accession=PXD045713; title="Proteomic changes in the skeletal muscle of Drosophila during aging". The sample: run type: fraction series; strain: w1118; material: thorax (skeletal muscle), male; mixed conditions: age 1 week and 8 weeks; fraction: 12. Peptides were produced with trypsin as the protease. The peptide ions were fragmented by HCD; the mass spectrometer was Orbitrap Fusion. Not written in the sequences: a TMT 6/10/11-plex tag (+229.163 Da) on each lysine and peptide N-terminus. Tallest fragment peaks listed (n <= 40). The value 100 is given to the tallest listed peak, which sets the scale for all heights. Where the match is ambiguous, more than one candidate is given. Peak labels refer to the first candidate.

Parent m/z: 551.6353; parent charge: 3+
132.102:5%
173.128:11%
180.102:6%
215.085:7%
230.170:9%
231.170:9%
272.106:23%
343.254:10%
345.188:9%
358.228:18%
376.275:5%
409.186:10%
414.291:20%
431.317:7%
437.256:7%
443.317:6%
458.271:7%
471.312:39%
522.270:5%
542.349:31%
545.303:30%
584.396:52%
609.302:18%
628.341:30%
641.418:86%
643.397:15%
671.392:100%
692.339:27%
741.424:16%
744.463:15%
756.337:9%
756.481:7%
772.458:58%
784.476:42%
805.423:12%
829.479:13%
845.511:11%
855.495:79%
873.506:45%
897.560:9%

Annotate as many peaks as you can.
y3+ at 409.186 | y4+ at 522.270 | y5+ at 609.302 | y6+ at 756.337 | b1+ at 343.254 | b2+ at 414.291 | b3+ at 542.349 | b4+ at 671.392 | b5+ at 784.476 | b6+ at 897.560 | y3-CH4SO+ at 345.188 | y4-CH4SO+ at 458.271 | y5-CH4SO+ at 545.303 | y6-CH4SO+ at 692.339 | y7-CH4SO+ at 805.423 | a4+ at 643.397 | a5+ at 756.481 | whole tag at 230.170

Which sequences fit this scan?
{"LAQELLM(ox)SLSM(ox)R": "firm, 99%"}

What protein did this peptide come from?
Delta-1-pyrroline-5-carboxylate synthase (P5CS, Q9VNW6), residues 113 to 124.

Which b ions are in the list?
b1, b2, b3, b4, b5 and b6.

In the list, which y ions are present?
y3, y4, y5 and y6.

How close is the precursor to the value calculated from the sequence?
Error in ppm: 0.0 (calculated m/z 551.6353).